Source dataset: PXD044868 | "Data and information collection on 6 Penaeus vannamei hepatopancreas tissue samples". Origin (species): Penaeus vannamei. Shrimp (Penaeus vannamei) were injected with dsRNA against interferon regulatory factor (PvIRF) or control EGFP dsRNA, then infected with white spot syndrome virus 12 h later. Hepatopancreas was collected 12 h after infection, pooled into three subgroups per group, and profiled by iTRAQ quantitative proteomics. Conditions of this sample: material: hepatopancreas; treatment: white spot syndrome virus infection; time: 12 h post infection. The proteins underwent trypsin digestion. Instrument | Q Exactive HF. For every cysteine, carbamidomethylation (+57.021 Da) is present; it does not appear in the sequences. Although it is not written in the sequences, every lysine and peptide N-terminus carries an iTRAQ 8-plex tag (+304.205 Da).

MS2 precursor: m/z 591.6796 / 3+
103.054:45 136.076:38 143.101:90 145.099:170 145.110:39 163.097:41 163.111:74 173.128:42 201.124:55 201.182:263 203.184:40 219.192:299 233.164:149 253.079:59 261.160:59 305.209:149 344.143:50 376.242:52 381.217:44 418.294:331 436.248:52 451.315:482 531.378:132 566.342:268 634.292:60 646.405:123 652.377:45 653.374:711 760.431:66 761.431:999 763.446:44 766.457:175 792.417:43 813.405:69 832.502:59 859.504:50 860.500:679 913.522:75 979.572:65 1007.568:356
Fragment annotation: 173.128 (int. LS-28), 201.124 (int. LS), 233.164 (int. FL-28), 261.160 (int. FL), 305.209 (whole tag), 344.143 (int. LDD), 418.294 (b1), 451.315 (y1), 531.378 (b2), 566.342 (y2), 646.405 (b3), 653.374 (y3), 761.431 (b4), 766.457 (y4), 832.502 (a5), 860.500 (b5), 913.522 (y5), 979.572 (a6), 1007.568 (b6)
Likeliest peptide: LLDDVFLSDK
Probability: 99%
Monoisotopic mass: 1772.0181 Da
Error: -0.7 ppm
Bonds covered: 9 of 9
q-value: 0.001
Protein: Proteasome subunit alpha type (C7M84_016797, A0A423SM29)
Residues: 56-65
Protein's organism: Penaeus vannamei